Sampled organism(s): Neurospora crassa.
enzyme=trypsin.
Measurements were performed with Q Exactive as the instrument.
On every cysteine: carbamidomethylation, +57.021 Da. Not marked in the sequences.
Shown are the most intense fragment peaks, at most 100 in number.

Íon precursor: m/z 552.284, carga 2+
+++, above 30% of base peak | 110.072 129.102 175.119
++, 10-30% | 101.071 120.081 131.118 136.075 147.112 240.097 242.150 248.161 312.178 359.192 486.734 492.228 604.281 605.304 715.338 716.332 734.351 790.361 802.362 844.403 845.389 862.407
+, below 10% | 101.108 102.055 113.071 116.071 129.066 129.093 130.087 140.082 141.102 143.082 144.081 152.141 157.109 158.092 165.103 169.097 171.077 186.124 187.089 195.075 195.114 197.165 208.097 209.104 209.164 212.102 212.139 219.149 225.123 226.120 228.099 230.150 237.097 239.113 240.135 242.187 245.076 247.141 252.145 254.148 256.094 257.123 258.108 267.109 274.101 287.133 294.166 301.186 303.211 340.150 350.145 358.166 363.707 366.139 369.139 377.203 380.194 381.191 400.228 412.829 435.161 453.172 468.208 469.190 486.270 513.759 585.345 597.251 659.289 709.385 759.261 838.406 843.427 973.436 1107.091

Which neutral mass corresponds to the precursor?
Mass (neutral) 1102.553 Da, computed as (m/z − 1.00728) × 2.

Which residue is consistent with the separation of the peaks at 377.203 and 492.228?
A residue mass of 115.027, that of aspartate (D), matches the observed gap of 115.025.

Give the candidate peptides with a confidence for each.
IQQELDETK
Reliability: 99%

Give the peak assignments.
imm(Q) 101.071
imm(K) 101.108
imm(E) 102.055
y1-H2O 129.102
y1-NH3 130.087
y1 147.112
b2-NH3 225.123
y2-H2O 230.150
b2 242.150
y2 248.161
y3-H2O 359.192
y3 377.203
y8-H2O 2+ 486.734
y4 492.228
y5 605.304
y6-H2O 716.332
y6 734.351
b7-H2O 838.406
y7-H2O 844.403
y7-NH3 845.389
y7 862.407
y8-NH3 973.436

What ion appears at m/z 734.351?
Peak m/z 734.351 -> y6: the last 6 residues (ELDETK), charge 1+.

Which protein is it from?
Synaptobrevin homolog YKT6 (NCU08973, Q7S2Z6), residues 142 to 150.